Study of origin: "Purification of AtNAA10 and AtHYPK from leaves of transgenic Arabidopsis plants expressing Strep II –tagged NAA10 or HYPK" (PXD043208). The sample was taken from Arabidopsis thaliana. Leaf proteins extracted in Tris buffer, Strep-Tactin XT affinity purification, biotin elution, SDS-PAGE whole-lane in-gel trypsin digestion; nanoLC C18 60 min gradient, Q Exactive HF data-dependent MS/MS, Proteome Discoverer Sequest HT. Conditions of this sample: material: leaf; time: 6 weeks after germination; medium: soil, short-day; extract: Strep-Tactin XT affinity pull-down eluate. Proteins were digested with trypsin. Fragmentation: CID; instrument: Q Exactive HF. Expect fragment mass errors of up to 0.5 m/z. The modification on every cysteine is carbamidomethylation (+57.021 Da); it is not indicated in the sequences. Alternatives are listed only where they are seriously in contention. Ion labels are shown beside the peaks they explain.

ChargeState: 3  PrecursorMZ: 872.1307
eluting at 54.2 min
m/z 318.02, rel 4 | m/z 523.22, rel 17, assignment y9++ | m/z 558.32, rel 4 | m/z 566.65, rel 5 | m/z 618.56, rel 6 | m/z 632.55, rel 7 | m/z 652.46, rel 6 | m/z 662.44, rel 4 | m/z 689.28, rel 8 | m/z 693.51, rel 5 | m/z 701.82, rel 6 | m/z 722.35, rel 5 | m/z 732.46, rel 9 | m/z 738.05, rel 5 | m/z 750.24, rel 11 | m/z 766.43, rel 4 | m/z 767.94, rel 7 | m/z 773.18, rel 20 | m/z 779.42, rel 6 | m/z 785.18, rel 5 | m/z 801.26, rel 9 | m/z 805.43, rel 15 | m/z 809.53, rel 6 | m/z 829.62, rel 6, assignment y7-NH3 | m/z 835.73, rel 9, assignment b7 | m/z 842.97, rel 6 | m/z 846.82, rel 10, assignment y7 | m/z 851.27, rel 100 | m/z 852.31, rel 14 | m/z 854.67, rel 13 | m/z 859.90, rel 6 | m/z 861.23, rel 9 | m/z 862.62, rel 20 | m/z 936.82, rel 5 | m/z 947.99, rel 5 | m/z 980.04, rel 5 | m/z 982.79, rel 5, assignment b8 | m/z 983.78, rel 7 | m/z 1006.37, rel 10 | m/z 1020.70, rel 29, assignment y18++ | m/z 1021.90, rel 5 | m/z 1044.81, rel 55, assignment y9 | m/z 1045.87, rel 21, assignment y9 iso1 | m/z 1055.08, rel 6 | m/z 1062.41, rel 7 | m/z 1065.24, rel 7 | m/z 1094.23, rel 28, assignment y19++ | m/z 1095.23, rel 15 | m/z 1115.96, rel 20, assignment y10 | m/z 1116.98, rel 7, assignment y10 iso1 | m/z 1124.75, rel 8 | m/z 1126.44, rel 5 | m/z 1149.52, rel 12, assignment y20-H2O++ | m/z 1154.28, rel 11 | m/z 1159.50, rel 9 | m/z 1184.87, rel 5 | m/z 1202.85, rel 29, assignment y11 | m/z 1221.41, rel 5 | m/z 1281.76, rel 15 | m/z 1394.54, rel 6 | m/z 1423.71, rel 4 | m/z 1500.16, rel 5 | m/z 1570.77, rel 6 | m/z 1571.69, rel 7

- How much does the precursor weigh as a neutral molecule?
  2613.370 Da, found by subtracting 1.00728 from the m/z and multiplying the difference by 3.

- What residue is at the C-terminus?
  That is arginine (R).

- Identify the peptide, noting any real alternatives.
  * SLVKFFLM(ox)TESISAPTTEAEKLR	99%

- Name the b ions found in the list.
  b7 and b8.

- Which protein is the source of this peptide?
  N-terminal acetyltransferase A complex auxiliary subunit NAA15 (NAA15, Q8VZM1), residues 707 to 729; number of other genes with the same peptide: 2.

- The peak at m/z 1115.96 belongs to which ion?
  m/z 1115.96 corresponds to y10, i.e. the last 10 residues (APTTEAEKLR), charge 1+.